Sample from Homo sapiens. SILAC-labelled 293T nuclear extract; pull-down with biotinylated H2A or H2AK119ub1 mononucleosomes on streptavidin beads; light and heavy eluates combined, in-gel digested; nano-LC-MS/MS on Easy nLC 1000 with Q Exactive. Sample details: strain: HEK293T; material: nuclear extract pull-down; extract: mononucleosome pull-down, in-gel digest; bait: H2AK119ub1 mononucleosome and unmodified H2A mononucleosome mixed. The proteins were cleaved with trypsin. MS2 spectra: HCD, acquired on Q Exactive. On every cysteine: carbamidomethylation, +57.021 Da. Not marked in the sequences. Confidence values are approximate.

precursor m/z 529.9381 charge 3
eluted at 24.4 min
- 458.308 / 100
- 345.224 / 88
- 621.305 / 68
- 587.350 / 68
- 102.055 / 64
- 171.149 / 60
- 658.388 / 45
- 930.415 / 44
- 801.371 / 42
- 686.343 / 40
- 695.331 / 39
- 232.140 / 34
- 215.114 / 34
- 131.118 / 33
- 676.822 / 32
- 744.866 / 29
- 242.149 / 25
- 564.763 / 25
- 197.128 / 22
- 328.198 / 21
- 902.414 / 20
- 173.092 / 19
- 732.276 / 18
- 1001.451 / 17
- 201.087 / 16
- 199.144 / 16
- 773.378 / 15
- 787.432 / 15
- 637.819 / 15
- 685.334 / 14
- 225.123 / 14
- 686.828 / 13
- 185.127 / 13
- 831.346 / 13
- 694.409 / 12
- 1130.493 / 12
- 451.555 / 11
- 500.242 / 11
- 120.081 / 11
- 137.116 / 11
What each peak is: nothing assigned
Suggested sequence: no peptide assigned